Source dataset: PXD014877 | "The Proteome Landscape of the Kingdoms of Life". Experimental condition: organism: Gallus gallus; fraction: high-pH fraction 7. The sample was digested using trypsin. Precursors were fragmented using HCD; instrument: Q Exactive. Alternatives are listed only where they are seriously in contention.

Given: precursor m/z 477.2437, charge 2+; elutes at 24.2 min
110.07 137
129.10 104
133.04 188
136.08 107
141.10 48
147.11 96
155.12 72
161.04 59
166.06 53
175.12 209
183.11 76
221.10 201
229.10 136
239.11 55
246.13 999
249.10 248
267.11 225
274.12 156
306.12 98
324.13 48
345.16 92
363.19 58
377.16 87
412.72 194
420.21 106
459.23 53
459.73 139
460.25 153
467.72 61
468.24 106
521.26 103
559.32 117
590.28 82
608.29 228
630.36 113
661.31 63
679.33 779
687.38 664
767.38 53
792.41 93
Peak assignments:
m/z 175.12: y1 +R
m/z 460.25: y4 +AVD
m/z 559.32: y5 +V
m/z 630.36: y6 +A
m/z 687.38: y7 +G
m/z 412.72: y8++ +H
m/z 267.11: b2 +EH
m/z 324.13: b3 +G
m/z 249.10: b2-H2O
m/z 306.12: b3-H2O
m/z 377.16: b4-H2O
m/z 239.11: a2
m/z 468.24: p-H2O++
m/z 110.07: imm(H)
Call: EHGAVAVDR (99%)
PTMs: none; Theoretical neutral mass: 952.4726 Da; Mass error: +0.2 ppm; Share of listed intensity explained: 37%; Backbone bonds with an ion: 6 of 8; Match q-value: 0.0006; Residues the ladder does not order: A6-D8